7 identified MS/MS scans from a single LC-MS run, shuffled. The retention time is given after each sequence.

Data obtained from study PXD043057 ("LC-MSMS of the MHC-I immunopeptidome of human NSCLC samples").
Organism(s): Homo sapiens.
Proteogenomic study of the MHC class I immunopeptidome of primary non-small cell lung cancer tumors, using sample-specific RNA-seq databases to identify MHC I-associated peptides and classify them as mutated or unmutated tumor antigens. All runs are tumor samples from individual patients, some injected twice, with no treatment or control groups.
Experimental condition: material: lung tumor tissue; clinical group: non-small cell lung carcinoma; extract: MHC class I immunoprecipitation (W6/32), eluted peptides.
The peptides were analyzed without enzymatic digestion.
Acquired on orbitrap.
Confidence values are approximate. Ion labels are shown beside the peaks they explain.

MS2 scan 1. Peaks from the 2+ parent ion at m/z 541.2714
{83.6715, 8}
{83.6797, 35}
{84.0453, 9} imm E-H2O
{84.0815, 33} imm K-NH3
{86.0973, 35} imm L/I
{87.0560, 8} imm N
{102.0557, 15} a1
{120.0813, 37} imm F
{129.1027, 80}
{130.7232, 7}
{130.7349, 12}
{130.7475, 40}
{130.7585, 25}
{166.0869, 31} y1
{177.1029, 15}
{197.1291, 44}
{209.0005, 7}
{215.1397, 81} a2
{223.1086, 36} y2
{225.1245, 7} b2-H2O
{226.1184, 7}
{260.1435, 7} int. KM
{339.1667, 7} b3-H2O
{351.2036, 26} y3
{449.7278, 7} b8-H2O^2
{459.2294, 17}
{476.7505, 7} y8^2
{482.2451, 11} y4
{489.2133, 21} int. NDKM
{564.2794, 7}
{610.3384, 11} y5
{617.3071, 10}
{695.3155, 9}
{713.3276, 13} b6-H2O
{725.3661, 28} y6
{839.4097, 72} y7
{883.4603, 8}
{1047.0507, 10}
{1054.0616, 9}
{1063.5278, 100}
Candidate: ELNDKMKGF (99%)
Elution time: 50.6 minutes

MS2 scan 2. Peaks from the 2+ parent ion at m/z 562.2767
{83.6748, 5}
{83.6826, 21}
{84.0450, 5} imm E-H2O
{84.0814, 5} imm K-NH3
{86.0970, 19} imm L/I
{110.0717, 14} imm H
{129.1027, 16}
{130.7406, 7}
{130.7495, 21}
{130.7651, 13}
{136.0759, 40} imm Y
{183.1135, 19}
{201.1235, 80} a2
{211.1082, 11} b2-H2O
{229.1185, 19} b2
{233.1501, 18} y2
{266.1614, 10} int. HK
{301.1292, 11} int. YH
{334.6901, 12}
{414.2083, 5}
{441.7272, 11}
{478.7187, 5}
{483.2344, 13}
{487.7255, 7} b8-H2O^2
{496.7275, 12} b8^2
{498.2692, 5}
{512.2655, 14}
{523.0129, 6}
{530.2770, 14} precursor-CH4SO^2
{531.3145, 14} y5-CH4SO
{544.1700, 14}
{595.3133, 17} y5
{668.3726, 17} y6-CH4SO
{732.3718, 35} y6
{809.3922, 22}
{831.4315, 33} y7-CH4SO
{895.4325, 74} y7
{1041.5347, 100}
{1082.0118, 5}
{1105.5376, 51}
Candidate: EVYHKSM(ox)TL (99%)
Elution time: 25.0 minutes

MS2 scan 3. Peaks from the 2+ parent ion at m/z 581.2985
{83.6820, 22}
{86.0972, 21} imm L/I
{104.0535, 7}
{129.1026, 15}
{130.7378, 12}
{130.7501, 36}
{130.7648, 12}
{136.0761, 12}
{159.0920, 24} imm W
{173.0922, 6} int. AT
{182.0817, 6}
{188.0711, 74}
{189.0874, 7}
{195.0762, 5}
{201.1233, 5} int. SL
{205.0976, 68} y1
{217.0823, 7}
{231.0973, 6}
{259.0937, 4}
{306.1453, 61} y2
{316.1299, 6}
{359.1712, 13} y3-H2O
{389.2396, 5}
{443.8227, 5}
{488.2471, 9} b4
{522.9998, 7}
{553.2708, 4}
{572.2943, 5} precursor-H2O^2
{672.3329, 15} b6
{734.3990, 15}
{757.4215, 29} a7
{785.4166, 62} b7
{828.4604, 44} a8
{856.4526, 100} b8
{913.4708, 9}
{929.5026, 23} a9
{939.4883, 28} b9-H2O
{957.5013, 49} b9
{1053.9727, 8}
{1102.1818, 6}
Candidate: TTREPSLATW (99%)
Elution time: 71.3 minutes

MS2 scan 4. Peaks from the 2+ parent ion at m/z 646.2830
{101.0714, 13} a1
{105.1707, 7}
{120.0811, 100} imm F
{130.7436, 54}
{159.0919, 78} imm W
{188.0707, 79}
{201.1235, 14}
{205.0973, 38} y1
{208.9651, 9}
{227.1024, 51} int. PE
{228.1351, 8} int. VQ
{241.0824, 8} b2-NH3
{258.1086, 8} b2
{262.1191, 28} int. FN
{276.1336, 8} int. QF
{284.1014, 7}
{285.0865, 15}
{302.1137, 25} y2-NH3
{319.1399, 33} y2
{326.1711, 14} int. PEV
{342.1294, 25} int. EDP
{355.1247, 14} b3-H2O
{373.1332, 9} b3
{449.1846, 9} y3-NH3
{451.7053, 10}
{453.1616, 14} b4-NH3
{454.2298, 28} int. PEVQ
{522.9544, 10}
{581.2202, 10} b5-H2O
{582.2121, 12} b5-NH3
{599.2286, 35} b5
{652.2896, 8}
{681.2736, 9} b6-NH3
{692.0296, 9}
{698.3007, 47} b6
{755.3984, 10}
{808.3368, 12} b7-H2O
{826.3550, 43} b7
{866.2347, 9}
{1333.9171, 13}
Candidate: QEDPEVQFNW (99%)
Elution time: 90.6 minutes

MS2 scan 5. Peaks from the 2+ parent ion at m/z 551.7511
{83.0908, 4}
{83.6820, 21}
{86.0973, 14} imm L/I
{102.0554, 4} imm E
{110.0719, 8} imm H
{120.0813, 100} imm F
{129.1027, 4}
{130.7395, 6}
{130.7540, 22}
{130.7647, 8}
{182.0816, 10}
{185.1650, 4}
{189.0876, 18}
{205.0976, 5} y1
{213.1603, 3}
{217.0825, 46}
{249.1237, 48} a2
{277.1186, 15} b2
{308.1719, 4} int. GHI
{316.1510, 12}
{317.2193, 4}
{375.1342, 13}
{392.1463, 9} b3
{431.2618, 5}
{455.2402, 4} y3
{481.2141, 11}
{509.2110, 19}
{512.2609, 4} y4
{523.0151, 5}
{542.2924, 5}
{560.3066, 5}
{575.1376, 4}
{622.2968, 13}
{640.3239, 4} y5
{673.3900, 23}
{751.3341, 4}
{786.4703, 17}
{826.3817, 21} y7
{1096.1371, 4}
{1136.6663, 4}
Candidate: FEDAQGHIW (99%)
Elution time: 66.8 minutes

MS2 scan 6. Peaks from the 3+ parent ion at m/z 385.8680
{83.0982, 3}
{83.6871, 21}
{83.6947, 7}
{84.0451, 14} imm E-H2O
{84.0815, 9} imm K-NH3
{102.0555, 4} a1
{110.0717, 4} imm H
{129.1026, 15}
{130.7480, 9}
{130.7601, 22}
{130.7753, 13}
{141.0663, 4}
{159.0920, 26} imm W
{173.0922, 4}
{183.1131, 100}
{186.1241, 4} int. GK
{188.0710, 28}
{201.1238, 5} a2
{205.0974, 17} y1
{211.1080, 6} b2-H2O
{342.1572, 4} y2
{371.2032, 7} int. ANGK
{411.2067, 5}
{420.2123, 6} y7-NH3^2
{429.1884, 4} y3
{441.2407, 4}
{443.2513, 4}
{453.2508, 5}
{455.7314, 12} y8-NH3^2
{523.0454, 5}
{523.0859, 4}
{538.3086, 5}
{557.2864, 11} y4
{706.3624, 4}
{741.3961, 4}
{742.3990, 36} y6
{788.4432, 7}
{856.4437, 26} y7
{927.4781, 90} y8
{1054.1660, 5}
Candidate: EVANGKKSHW (99%)
Elution time: 16.9 minutes

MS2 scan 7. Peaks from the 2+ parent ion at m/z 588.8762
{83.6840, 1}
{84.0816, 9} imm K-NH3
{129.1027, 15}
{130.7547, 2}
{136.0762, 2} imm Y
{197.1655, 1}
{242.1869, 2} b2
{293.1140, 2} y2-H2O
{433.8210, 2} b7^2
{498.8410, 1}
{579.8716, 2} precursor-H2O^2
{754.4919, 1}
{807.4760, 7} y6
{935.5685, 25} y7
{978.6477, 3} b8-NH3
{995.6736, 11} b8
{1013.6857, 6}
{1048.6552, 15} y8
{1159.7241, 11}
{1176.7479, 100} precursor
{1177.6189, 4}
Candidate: KLKKRVLEY (99%)
Elution time: 27.6 minutes